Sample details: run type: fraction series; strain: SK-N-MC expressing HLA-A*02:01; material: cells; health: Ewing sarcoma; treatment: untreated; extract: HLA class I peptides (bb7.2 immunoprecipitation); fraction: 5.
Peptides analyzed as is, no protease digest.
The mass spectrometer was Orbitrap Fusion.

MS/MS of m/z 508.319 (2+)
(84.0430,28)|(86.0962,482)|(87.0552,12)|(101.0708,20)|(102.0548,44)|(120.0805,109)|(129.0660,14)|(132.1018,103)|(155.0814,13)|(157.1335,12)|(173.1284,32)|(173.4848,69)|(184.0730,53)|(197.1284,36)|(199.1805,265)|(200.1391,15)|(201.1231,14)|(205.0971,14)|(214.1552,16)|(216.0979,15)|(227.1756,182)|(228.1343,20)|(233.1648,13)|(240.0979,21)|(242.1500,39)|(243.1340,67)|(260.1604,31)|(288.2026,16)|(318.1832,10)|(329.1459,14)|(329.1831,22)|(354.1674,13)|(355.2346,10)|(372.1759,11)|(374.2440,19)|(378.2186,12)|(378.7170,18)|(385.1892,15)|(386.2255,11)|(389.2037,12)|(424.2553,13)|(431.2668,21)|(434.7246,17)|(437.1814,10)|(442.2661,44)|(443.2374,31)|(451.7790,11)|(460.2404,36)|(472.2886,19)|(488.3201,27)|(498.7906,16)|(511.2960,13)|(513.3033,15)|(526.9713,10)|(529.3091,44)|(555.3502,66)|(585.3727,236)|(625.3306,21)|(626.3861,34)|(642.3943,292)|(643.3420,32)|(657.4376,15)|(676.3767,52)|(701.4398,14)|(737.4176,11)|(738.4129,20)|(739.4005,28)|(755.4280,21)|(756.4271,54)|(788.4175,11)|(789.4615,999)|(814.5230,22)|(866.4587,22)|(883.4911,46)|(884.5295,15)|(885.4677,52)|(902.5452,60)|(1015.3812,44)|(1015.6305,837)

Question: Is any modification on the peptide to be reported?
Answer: Negative.

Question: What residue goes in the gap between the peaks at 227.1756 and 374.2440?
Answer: Subtraction gives 147.0684, which matches the residue mass of phenylalanine (F) (147.0684).

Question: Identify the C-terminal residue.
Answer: L/I, that is, leucine or isoleucine.

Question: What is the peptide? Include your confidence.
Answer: LLFGPTVRL
Assignment confidence: very strong
Other candidates: -

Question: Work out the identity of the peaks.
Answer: 86.10 -> immonium L/I, 120.08 -> immonium F, 132.10 -> y1, 155.08 -> internal GP, 173.13 -> internal TV-CO, 199.18 -> a2, 201.12 -> internal TV, 205.10 -> internal FG, 227.18 -> b2, 288.20 -> y2, 318.18 -> internal LFG, 374.24 -> b3, 386.23 -> y7-H2O++, 431.27 -> b4, 451.78 -> y8++, 488.32 -> y4, 585.37 -> y5, 642.39 -> y6, 789.46 -> y7, 884.53 -> b8, 902.55 -> y8, 1015.63 -> precursor